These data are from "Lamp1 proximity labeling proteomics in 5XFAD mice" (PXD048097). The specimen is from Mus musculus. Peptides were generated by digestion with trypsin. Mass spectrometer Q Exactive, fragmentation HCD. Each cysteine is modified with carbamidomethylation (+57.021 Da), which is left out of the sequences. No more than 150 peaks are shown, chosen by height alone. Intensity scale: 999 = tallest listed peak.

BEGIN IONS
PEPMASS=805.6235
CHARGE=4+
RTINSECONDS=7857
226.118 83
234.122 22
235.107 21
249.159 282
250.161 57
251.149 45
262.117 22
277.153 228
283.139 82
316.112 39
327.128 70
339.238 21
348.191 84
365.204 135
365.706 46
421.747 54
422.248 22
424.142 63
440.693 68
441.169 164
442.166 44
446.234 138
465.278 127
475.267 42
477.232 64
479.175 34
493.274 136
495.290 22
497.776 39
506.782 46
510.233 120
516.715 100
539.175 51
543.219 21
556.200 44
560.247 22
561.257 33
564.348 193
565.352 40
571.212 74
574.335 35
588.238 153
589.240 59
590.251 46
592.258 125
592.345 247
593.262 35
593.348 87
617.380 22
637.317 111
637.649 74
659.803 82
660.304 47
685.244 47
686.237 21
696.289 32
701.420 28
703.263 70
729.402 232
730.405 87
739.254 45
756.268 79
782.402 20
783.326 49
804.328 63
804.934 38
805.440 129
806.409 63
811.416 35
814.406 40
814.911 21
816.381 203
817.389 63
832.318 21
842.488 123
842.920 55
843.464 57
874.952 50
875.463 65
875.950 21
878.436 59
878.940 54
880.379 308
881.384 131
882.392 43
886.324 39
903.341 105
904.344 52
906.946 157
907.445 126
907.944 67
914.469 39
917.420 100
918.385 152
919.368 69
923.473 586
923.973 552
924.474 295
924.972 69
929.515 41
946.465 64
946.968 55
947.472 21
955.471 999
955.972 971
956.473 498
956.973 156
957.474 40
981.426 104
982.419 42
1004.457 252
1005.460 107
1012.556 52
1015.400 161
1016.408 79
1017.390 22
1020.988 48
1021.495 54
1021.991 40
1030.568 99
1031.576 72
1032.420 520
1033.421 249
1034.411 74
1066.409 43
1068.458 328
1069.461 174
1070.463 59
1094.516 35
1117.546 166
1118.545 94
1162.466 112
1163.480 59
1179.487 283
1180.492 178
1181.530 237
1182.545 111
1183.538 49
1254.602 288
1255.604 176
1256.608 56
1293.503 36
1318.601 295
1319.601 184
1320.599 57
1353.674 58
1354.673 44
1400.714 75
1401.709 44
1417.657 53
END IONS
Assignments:
| m/z | ion |
|---|---|
| 510.233 | y4 |
| 696.289 | y6 |
| 783.326 | y7 |
| 880.379 | y8 |
| 440.693 | y8^2 |
| 981.426 | y9 |
| 1068.458 | y10 |
| 1318.601 | y12 |
| 659.803 | y12^2 |
| 1417.657 | y13 |
| 814.406 | y15^2 |
| 842.920 | y16^2 |
| 878.436 | y17^2 |
| 906.946 | y18^2 |
| 955.471 | y19^2 |
| 637.317 | y19^3 |
| 1020.988 | y20^2 |
| 1094.516 | y21^2 |
| 277.153 | b2 |
| 348.191 | b3 |
| 477.232 | b4 |
| 592.258 | b5 |
| 918.385 | b8 |
| 1032.420 | b9 |
| 1179.487 | b10 |
| 446.234 | y4-CH4SO |
| 561.257 | y5-CH4SO |
| 816.381 | y8-CH4SO |
| 1004.457 | y10-CH4SO |
| 1117.546 | y11-CH4SO |
| 1254.602 | y12-CH4SO |
| 1353.674 | y13-CH4SO |
| 782.402 | y15-CH4SO^2 |
| 874.952 | y18-CH4SO^2 |
| 923.473 | y19-CH4SO^2 |
| 946.465 | y19-H2O^2 |
| 1015.400 | b9-NH3 |
| 1162.466 | b10-NH3 |
| 1293.503 | b11-NH3 |
| 249.159 | a2 |
| 226.118 | int PGA |
| 234.122 | int NF-CO |
| 235.107 | int YA |
| 251.149 | int HL |
| 262.117 | int NF |
| 283.139 | int PGAG |
| 316.112 | int AED |
| 327.128 | int PDN |
| 441.169 | int PDNN |
| 479.175 | int YAED |
| 493.274 | int PGAGPL |
| 588.238 | int PDNNF |
| 250.161 | a2 13C |
| 589.240 | int PDNNF 13C |
| 593.262 | b5 13C |
| 637.649 | y19^3 13C |
| 660.304 | y12^2 13C |
| 814.911 | y15^2 13C |
| 817.389 | y8-CH4SO 13C |
| 878.940 | y17^2 13C |
| 881.384 | y8 13C |
| 882.392 | y8 13C2 |
| 907.445 | y18^2 13C |
| 907.944 | y18^2 13C2 |
| 923.973 | y19-CH4SO^2 13C |
| 924.474 | y19-CH4SO^2 13C2 |
| 924.972 | y19-CH4SO^2 13C3 |
| 946.968 | y19-H2O^2 13C |
| 947.472 | y19-H2O^2 13C2 |
| 955.972 | y19^2 13C |
| 956.473 | y19^2 13C2 |
| 956.973 | y19^2 13C3 |
| 1005.460 | y10-CH4SO 13C |
| 1016.408 | b9-NH3 13C |
| 1021.495 | y20^2 13C |
| 1021.991 | y20^2 13C2 |
| 1033.421 | b9 13C |
| 1069.461 | y10 13C |
| 1070.463 | y10 13C2 |
| 1118.545 | y11-CH4SO 13C |
| 1180.492 | b10 13C |
| 1255.604 | y12-CH4SO 13C |
| 1256.608 | y12-CH4SO 13C2 |
| 1319.601 | y12 13C |
| 1320.599 | y12 13C2 |
| 1354.673 | y13-CH4SO 13C |
Ranking:
  IYAEDPDNNFMPGAGPLVHLSTPSADM[Oxidation]STR (prob. 99%)
Modified residues: oxidation on M27
Molecular formula: C138H211N37O48S2
Precursor mass error: +0.0 ppm
Explained intensity: 75%
Protein: Methylcrotonoyl-CoA carboxylase subunit alpha, mitochondrial (Mccc1, Q99MR8)
Protein's organism: Mus musculus
Precursor neutral mass: 3218.465 Da
Residues the ladder does not order: I1-Y2, P6-N8, P16-L17, H19-L20, A25-D26, M27-R30